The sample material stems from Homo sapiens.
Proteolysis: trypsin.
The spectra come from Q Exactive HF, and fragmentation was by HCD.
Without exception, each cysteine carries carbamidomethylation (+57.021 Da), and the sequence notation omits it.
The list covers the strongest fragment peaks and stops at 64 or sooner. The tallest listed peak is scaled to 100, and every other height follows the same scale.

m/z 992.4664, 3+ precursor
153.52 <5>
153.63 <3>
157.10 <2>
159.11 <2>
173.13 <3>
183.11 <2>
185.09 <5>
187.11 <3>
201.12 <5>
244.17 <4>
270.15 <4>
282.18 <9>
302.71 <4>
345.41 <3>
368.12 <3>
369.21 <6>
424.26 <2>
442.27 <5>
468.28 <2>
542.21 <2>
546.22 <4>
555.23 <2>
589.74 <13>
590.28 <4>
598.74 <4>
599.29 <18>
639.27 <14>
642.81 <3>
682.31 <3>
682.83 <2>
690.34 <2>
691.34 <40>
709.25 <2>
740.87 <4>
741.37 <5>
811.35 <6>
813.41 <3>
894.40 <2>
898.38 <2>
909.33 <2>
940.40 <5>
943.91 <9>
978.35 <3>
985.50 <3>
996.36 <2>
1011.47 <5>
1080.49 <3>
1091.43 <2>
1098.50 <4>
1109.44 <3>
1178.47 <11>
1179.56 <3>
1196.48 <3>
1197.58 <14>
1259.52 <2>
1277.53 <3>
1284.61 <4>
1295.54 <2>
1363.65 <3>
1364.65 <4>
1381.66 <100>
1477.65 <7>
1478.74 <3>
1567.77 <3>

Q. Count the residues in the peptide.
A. It contains 28 residues.

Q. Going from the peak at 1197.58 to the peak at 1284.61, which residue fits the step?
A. Gap of 87.03 observed, consistent with residue mass 87.03 for serine (S).

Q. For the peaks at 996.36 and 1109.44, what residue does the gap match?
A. Measured gap 113.08 versus residue mass 113.08: a match to leucine or isoleucine (L/I).

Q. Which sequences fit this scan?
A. SLS(+79.97)PEDAESLSVLSVPSPDTANQEPTPK
Estimated confidence: 95%

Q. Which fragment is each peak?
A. 157.10 is int(PS-CO) | 159.11 is int(SV-CO) | 173.13 is a2+ | 183.11 is b2-H2O+ | 185.09 is int(PS) | 187.11 is int(SV) | 201.12 is b2+ | 244.17 is y2+ | 270.15 is b3-H3PO4+ | 368.12 is b3+ | 424.26 is y4-H2O+ | 442.27 is y4+ | 542.21 is int(PEDAE) | 590.28 is y11-H2O++ | 599.29 is y11++ | 642.81 is y12++ | 682.31 is b7-H3PO4+ | 682.83 is y13-NH3++ | 691.34 is y13++ | 709.25 is b6+ | 740.87 is y14++ | 741.37 is y14++ M+1 | 811.35 is b8-H3PO4+ | 813.41 is y7+ | 898.38 is b9-H3PO4+ | 909.33 is b8+ | 978.35 is b9-H2O+ | 985.50 is y9+ | 996.36 is b9+ | 1011.47 is b10-H3PO4+ | 1091.43 is b10-H2O+ | 1098.50 is b11-H3PO4+ | 1109.44 is b10+ | 1178.47 is b11-H2O+ | 1196.48 is b11+ | 1197.58 is y11+ | 1277.53 is b12-H2O+ | 1284.61 is y12+ | 1295.54 is b12+ | 1363.65 is y13-H2O+ | 1364.65 is y13-NH3+ | 1381.66 is y13+ | 1477.65 is b14-H2O+ | 1567.77 is y15+

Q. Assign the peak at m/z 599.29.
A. m/z 599.29 represents y11++, namely the last 11 residues (PDTANQEPTPK), charge 2+.

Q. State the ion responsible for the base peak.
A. The ion at m/z 1381.66 is y13+, corresponding to the last 13 residues (PSPDTANQEPTPK), charge 1+.